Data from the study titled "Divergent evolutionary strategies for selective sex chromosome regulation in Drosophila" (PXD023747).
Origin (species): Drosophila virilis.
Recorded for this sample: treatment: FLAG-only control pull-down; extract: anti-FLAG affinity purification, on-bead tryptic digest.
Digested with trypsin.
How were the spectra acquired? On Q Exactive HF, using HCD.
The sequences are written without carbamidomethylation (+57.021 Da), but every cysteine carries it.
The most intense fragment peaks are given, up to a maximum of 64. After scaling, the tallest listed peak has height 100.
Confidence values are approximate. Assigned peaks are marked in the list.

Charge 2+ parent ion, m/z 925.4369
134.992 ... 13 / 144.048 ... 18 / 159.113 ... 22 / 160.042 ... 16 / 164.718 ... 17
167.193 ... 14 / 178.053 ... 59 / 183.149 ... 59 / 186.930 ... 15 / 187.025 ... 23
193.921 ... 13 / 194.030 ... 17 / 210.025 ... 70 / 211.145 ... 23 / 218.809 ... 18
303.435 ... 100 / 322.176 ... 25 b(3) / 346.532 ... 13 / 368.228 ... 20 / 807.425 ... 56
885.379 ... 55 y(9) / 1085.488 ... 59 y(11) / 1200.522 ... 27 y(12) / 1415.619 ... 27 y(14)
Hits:
1) [-17.0265]-QLPISQDSLDSSSSSSTK, good, 90%
Theoretical neutral mass: 1848.8589 Da
Precursor error: +0.2 ppm
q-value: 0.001
Precursor neutral mass: 1848.859 Da